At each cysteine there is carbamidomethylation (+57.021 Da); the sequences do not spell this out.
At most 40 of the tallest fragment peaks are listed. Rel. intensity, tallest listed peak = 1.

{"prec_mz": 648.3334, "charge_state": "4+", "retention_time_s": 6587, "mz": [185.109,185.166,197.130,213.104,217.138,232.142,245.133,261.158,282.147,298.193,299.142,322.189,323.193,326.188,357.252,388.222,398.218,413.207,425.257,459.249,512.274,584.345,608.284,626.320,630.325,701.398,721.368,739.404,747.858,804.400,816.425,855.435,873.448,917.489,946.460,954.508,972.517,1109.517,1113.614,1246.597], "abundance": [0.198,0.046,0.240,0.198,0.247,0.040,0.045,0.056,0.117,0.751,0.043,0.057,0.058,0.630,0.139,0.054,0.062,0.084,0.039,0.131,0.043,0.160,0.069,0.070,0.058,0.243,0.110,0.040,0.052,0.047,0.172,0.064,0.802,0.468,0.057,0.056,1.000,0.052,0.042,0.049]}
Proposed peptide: IMPVTDVNIITFHYFQCIHNK
Probability correct: 90%
Modified residues: only the fixed ones
Precursor error: +6.7 ppm
Intensity explained: 10%
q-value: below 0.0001
Source protein: Replication protein A middle subunit (BmRPA2, Q5TLD2)
Protein's organism: Bombyx mori
Residues whose order the peaks leave open: I1-M2, P3-I9, T11-F12, F15-I18, N20-K21
What each peak is:
m/z 217.138: a2
m/z 245.133: b2
m/z 261.158: y2
m/z 398.218: y3
m/z 747.858: y11 2+
m/z 804.400: y12 2+
m/z 946.460: y7
m/z 1109.517: y8
m/z 1246.597: y9

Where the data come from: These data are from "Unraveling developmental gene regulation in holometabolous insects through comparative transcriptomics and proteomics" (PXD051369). The sample originates from Bombyx mori. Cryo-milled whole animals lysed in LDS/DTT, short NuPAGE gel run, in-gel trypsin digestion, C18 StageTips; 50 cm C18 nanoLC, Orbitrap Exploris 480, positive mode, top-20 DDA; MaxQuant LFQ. The sample: material: whole animal; time: egg, freshly laid (white); stage: egg. Enzymatic digestion was performed using trypsin. Peptides were fragmented with HCD and the spectra were recorded on Orbitrap Exploris 480.